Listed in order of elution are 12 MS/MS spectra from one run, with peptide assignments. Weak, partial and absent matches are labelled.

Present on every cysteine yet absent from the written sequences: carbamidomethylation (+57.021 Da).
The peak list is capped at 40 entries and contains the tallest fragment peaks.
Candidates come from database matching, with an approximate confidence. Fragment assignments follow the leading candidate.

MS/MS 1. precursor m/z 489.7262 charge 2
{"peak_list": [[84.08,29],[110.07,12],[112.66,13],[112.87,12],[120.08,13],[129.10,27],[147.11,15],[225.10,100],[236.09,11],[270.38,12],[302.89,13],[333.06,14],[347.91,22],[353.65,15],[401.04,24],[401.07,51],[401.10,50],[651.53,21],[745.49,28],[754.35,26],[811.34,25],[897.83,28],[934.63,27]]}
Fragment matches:
147.11  y_1
754.35  y_6
225.10  b_2
129.10  y_1-H2O
84.08  K-NH3 immonium
110.07  H immonium
120.08  F immonium
Top hit: SHCDKFGK (very likely)
Calculated monoisotopic mass: 977.4389 Da
Mass error: -1.1 ppm
Measured neutral mass: 977.438 Da

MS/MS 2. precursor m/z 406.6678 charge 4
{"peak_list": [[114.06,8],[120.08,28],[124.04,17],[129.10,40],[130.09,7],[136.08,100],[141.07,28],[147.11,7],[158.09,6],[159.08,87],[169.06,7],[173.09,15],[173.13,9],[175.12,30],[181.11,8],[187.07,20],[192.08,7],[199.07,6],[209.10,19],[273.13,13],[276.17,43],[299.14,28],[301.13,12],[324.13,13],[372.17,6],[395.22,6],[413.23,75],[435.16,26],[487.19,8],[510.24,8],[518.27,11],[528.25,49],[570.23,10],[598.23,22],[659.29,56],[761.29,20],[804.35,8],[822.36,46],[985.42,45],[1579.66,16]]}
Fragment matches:
175.12  y_1
276.17  y_2
413.23  y_3
528.25  y_4
659.29  y_5
822.36  y_6
985.42  y_7
187.07  b_2
158.09  y_1-NH3
395.22  y_3-H2O
510.24  y_4-H2O
804.35  y_6-H2O
169.06  b_2-H2O
159.08  a_2
181.11  internal AH-CO
209.10  internal AH
273.13  internal HY-CO
301.13  internal HY
324.13  internal DAH
372.17  internal AHY
487.19  internal DAHY
136.08  Y immonium
Top hit: DAEDAHYYMDHTR (near certain)
Calculated monoisotopic mass: 1622.6420 Da
Mass error: +0.1 ppm
Measured neutral mass: 1622.642 Da

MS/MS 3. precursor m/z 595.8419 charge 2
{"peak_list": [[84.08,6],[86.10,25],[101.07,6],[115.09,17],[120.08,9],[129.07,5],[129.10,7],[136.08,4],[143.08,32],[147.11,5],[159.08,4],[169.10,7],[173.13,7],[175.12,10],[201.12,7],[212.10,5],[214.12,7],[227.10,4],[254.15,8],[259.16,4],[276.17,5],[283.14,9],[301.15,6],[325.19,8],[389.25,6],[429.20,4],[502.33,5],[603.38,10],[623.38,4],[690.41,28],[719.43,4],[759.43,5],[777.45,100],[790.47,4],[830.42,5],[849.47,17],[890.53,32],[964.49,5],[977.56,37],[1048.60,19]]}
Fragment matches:
175.12  y_1
276.17  y_2
389.25  y_3
502.33  y_4
603.38  y_5
690.41  y_6
777.45  y_7
890.53  y_8
977.56  y_9
1048.60  y_10
143.08  b_2
214.12  b_3
301.15  b_4
759.43  y_7-H2O
283.14  b_4-H2O
115.09  a_2
159.08  internal AS
173.13  internal SL-CO
201.12  internal SL
86.10  L/I immonium
Top hit: AAASLSSTLLTR (near certain)
Calculated monoisotopic mass: 1189.6667 Da
Mass error: +2.2 ppm
Measured neutral mass: 1189.669 Da

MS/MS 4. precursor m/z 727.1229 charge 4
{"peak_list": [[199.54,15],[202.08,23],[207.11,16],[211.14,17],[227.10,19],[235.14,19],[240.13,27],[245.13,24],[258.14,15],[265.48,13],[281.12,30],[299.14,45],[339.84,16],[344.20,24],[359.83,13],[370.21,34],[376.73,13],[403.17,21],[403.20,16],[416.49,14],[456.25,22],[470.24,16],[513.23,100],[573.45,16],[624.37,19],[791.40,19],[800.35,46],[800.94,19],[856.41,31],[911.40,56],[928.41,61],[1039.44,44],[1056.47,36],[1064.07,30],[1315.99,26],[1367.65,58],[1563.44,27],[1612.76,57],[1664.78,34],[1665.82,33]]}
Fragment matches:
470.24  y_4
800.35  y_7
928.41  y_8
1056.47  y_9
1367.65  y_12
258.14  b_3
1039.44  y_9-NH3
240.13  b_3-H2O
281.12  internal PSN-H2O
299.14  internal PSN
344.20  internal PFV
370.21  internal IQQ
513.23  internal PSNVD
Top hit: GSIPSNVDPFVKPISPTIQQSNEHGEK (toss-up)
Measured neutral mass: 2904.462 Da

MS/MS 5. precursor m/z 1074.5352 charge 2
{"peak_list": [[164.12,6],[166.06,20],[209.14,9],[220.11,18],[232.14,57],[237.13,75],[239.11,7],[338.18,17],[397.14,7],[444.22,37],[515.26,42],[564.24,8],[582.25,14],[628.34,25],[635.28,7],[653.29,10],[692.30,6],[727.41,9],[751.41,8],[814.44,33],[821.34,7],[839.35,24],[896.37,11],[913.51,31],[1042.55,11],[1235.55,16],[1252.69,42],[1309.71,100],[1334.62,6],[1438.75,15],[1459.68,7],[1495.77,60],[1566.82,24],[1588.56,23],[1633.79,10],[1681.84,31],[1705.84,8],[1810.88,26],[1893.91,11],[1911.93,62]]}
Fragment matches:
232.14  y_2
444.22  y_4
515.26  y_5
628.34  y_6
727.41  y_7
814.44  y_8
913.51  y_9
1042.55  y_10
1252.69  y_12
1309.71  y_13
1438.75  y_14
1495.77  y_15
1566.82  y_16
1681.84  y_17
1810.88  y_18
1911.93  y_19
237.13  b_2
338.18  b_3
582.25  b_5
653.29  b_6
839.35  b_8
896.37  b_9
1235.55  b_12
1334.62  b_13
1893.91  y_19-H2O
564.24  b_5-H2O
635.28  b_6-H2O
692.30  b_7-H2O
821.34  b_8-H2O
209.14  a_2
239.11  internal HT
Top hit: VHTEDAGEGPLEVSVIAPDGR (near certain)
Calculated monoisotopic mass: 2147.0495 Da
Mass error: +3.0 ppm
Measured neutral mass: 2147.056 Da

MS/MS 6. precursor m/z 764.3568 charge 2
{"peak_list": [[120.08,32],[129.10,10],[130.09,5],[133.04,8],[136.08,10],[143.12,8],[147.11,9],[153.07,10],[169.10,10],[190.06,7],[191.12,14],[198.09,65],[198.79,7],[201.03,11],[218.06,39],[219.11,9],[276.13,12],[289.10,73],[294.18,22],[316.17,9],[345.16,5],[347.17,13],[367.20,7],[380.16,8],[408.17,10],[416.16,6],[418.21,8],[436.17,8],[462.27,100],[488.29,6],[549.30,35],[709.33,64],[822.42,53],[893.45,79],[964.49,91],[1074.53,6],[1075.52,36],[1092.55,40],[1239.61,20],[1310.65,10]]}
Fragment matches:
147.11  y_1
294.18  y_2
462.27  y_4
549.30  y_5
709.33  y_6
822.42  y_7
893.45  y_8
964.49  y_9
1092.55  y_10
1239.61  y_11
1310.65  y_12
218.06  b_2
289.10  b_3
436.17  b_4
129.10  y_1-H2O
130.09  y_1-NH3
1074.53  y_10-H2O
1075.52  y_10-NH3
190.06  a_2
408.17  a_4
169.10  internal PA
191.12  internal AF-CO
219.11  internal AF
276.13  internal FQ
316.17  internal PAF
345.16  internal AIC
347.17  internal AFQ
416.16  internal CSPA
418.21  internal AFQA
120.08  F immonium
133.04  C(cam) immonium
Top hit: GCAFQAAICSPAFK (near certain)
Calculated monoisotopic mass: 1526.7010 Da
Mass error: -1.3 ppm
Measured neutral mass: 1526.699 Da

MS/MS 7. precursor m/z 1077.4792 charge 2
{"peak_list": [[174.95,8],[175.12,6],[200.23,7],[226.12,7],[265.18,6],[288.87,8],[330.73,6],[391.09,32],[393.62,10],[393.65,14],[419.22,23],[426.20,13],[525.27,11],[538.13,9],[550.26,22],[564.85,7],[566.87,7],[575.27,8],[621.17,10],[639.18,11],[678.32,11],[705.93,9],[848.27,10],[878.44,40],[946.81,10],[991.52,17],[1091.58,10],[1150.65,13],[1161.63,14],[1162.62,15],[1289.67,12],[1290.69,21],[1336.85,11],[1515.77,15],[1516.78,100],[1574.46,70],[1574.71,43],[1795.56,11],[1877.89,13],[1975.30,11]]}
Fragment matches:
419.22  y_4
550.26  y_5
678.32  y_6
878.44  y_8
991.52  y_9
1161.63  y_11
1289.67  y_13
1515.77  y_15
391.09  b_3
538.13  b_4
639.18  b_5
621.17  b_5-H2O
426.20  internal PEGAA
525.27  internal PEGAAV
Top hit: CDDM[Oxidation]TPEGAAVISLQMGTNK (near certain)
Calculated monoisotopic mass: 2152.9439 Da
Mass error: -0.0 ppm
Measured neutral mass: 2152.944 Da

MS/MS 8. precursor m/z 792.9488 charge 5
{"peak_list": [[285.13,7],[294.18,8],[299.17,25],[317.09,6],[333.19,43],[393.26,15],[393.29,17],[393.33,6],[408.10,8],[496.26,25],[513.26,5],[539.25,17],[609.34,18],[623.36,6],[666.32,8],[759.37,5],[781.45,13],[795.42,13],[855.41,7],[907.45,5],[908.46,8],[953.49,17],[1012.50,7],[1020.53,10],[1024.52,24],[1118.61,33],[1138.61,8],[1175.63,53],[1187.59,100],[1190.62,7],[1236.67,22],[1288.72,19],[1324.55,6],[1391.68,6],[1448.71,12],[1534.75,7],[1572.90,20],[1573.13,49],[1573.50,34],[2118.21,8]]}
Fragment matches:
333.19  y_2
496.26  y_3
609.34  y_4
795.42  y_5
953.49  y_7
1187.59  y_9
1391.68  y_11
1448.71  y_12
623.36  b_5
1024.52  b_9
1236.67  b_11
408.10  internal SCC
Top hit: HKPFLSAENLVSCCSSCGM[Oxidation]GCNGGFPHSAWLYWK (very likely)
Calculated monoisotopic mass: 3959.7099 Da
Mass error: -0.6 ppm
Measured neutral mass: 3959.708 Da

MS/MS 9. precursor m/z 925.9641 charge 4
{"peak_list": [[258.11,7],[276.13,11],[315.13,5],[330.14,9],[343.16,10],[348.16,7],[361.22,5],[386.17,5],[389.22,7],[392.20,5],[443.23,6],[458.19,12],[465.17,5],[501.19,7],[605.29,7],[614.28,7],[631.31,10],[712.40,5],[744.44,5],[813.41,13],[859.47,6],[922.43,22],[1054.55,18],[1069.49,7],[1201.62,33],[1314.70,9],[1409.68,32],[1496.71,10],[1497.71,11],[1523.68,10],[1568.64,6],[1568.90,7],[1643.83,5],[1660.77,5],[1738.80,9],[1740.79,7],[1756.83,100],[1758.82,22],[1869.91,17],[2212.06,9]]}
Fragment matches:
605.29  y_5
922.43  y_8
1069.49  y_9
1409.68  y_12
1496.71  y_13
1756.83  y_15
1869.91  y_16
2212.06  y_20
631.31  b_7
258.11  b_3-H2O
315.13  b_4-H2O
386.17  b_5-H2O
501.19  b_6-NH3
614.28  b_7-NH3
276.13  internal FGA
330.14  internal SGAN
343.16  internal GAVD
348.16  internal PYS
389.22  internal IFGA
1497.71  y_13 13C
Top hit: TSSGANIFGALKGAVDGGLDIPYSPSRFPGYNQESK (very likely)
Calculated monoisotopic mass: 3699.8169 Da
Mass error: +2.8 ppm
Measured neutral mass: 3699.827 Da

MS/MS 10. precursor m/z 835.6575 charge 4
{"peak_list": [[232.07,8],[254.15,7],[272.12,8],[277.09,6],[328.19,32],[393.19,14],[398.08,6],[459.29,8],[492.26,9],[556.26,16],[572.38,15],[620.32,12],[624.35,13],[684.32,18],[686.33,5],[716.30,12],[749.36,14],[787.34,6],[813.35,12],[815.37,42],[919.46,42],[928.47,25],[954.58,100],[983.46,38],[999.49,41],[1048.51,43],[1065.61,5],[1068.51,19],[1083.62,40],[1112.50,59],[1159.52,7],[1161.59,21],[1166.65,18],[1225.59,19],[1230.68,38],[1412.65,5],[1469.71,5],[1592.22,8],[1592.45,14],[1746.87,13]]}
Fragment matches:
393.19  y_3
556.26  y_4
684.32  y_5
813.35  y_6
983.46  y_8
1112.50  y_9
1225.59  y_10
686.33  b_8
815.37  b_9
999.49  b_11
1159.52  b_12
492.26  y_4-CH4SO
620.32  y_5-CH4SO
749.36  y_6-CH4SO
919.46  y_8-CH4SO
1048.51  y_9-CH4SO
1161.59  y_10-CH4SO
1746.87  y_16-CH4SO
272.12  internal AAE
Top hit: VIAGGGACEIACALSVAAEADKIEGLEQYAM[Oxidation]R (very likely)
Calculated monoisotopic mass: 3338.5945 Da
Mass error: +1.9 ppm
Measured neutral mass: 3338.601 Da
Further peaks fit a co-eluting peptide: VDLLM[Oxidation]EPWVLQIAK (2+, m/z 835.96): b_3 328.19, y_4 459.29, y_5 572.38, y_8 954.58, y_9 1083.62

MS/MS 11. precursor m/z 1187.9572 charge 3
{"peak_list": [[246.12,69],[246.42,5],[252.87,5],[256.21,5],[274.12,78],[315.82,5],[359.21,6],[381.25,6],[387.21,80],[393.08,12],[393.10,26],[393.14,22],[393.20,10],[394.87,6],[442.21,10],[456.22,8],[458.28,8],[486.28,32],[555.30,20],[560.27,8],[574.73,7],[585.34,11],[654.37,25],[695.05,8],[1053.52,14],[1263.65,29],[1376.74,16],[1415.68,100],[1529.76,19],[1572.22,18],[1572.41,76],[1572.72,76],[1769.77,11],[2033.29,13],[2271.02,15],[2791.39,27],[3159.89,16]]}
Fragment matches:
1415.68  y_12
2791.39  y_24
274.12  b_2
387.21  b_3
486.28  b_4
585.34  b_5
654.37  b_6-H2O
246.12  a_2
359.21  a_3
458.28  a_4
Top hit: CIIVVSVPIPVDIELRDDLPPIQEYGSSYFK (toss-up)
Measured neutral mass: 3560.850 Da

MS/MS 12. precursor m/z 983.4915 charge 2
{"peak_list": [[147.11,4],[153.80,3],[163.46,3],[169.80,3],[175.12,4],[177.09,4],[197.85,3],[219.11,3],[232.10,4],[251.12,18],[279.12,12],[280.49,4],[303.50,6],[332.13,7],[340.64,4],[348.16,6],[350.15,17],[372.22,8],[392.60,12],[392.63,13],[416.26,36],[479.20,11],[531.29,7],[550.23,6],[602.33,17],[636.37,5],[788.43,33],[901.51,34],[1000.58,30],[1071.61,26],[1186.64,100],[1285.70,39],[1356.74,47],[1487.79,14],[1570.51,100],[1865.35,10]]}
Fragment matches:
175.12  y_1
416.26  y_3
531.29  y_4
602.33  y_5
788.43  y_7
901.51  y_8
1000.58  y_9
1071.61  y_10
1186.64  y_11
1285.70  y_12
1356.74  y_13
1487.79  y_14
279.12  b_2
350.15  b_3
479.20  b_4
251.12  a_2
219.11  internal FA
332.13  internal AEM
348.16  internal FAE
Top hit: MFAEMAVDAVLSVADLQR (near certain)
Calculated monoisotopic mass: 1964.9700 Da
Mass error: -0.8 ppm
Measured neutral mass: 1964.968 Da

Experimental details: Organism: Schistosoma mansoni. The study maps the proteins of the esophagus and gut of adult Schistosoma mansoni to find vaccine candidates targeted by protective immunity. Dissected esophageal fragments and male heads were compared by shotgun proteomics with the posterior third of the male body, used as a reference proteome for relative quantification. Experimental condition: material: esophageal fragment; time: adult, 45 days after mouse infection. Protein cleavage by trypsin.